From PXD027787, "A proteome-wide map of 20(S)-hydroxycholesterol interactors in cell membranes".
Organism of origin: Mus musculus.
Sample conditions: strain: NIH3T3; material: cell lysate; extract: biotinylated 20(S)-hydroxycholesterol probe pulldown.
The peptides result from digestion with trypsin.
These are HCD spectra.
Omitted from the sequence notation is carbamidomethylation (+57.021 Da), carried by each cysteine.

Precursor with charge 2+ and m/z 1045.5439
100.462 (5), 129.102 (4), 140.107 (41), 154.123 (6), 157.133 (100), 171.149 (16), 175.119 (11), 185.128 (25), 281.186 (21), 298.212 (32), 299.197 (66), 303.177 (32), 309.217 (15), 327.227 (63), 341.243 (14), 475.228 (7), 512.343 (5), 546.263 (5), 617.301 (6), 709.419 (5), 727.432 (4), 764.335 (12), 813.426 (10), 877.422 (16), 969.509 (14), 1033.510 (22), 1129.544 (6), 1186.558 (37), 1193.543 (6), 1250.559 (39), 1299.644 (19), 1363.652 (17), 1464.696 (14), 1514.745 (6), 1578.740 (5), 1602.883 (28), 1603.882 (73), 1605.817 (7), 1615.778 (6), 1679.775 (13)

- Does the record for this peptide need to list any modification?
  Yes, the following: oxidation on M14.

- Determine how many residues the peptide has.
  The peptide has 21 residues.

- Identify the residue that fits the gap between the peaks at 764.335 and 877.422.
  The interval measures 113.087 and matches leucine or isoleucine (L/I), residue mass 113.084.

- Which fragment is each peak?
  157.133 → a2+
175.119 → y1+
185.128 → b2+
298.212 → b3+
303.177 → y3+
475.228 → y5+
512.343 → b5+
546.263 → y6+
617.301 → y7+
709.419 → b7-H2O+
727.432 → b7+
764.335 → y8+
813.426 → y9-CH4SO+
877.422 → y9+
969.509 → y11-CH4SO+
1033.510 → y11+
1129.544 → y12-CH4SO+
1186.558 → y13-CH4SO+
1193.543 → y12+
1250.559 → y13+
1299.644 → y14-CH4SO+
1363.652 → y14+
1464.696 → y15+
1514.745 → y16-CH4SO+
1578.740 → y16+
1615.778 → y17-CH4SO+
1679.775 → y17+

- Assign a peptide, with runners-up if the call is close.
  ALLLTNTLGCGVLM[+15.9949]AAGDGAR
Probability: 99%

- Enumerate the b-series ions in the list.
  b2, b3, b5 and b7.

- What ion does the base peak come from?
  The peak at m/z 157.133 is assigned to a2+, which represents the first 2 residues (AL), charge 1+, minus CO.